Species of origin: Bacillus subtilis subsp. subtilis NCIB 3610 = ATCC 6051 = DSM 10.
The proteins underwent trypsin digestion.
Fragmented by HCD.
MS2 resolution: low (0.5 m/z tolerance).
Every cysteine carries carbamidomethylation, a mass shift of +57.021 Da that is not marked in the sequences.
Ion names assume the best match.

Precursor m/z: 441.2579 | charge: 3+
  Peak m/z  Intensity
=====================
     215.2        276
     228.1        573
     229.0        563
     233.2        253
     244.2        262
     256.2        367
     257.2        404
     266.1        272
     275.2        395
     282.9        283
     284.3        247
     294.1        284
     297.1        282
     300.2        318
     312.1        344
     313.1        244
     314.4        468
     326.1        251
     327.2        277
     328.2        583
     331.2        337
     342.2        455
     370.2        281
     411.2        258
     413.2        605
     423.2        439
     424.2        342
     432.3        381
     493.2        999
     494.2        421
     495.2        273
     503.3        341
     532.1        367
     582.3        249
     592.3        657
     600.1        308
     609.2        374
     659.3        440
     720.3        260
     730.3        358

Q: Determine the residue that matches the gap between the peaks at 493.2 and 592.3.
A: Difference 99.1, in line with valine (V) (residue mass 99.1).

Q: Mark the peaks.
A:
244.2  y7+++
257.2  y2-H2O
275.2  y2
297.1  a3 or b6++
493.2  b5
494.2  b5 isotope
503.3  y4
592.3  b6
659.3  y6
720.3  b8
730.3  y7

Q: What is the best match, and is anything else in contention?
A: [Gln->pyro-Glu]-QRGPAVAGVLDKK
ID confidence: secure, 99%

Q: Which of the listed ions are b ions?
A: b5, b6 and b8.

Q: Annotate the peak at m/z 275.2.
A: m/z 275.2 is y2: the last 2 residues (KK), charge 1+.

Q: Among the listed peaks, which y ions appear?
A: y2, y4, y6 and y7.

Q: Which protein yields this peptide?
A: Toxin YwqJ (ywqJ, P96722), residues 478 to 490.